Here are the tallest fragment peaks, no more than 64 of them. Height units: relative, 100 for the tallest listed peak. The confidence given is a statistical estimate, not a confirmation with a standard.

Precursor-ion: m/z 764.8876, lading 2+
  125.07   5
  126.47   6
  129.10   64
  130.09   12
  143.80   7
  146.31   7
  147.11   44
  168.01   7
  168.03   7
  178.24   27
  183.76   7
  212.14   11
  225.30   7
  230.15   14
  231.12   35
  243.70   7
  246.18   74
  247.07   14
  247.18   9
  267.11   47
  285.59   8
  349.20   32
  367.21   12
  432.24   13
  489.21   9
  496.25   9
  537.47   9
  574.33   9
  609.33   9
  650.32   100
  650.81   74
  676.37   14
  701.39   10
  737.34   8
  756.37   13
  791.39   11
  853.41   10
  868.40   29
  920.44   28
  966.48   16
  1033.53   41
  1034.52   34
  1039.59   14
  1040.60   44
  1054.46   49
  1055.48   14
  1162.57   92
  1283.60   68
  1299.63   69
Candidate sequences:
#1 TKHELEDLMADVK [confident, 99%]
Modifications: none | Elemental formula: C65H109N17O23S | Cleavages seen: 10 of 12 | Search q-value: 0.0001 | Measured neutral mass: 1527.761 Da | Residues whose order the peaks leave open: T1-K2, A10-D11
Fragment assignments: 129.10: y1-H2O, 130.09: y1-NH3, 147.11: y1, 212.14: b2-H2O, 230.15: b2, 246.18: y2, 267.11: int(HE), 349.20: b3-H2O, 367.21: b3, 432.24: y4, 496.25: b4, 609.33: b5, 650.32: y11++, 676.37: y6, 756.37: parent-NH3++, 791.39: y7, 853.41: b7, 920.44: y8, 966.48: b8, 1033.53: y9, 1162.57: y10, 1283.60: b11, 1299.63: y11

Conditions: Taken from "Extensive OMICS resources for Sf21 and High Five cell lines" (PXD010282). The study's record names Spodoptera frugiperda and Trichoplusia ni. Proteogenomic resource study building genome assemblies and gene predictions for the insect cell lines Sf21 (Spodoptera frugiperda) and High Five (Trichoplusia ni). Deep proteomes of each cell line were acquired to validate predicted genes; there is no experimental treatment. Sample details: strain: High Five; material: cells; extract: tryptic peptides, high pH reversed-phase prefractionated; method: MaxQuant Andromeda peak list, HCD FTMS. Protein cleavage by trypsin. Fragments with a clear isotope pattern were recalculated as singly charged ions.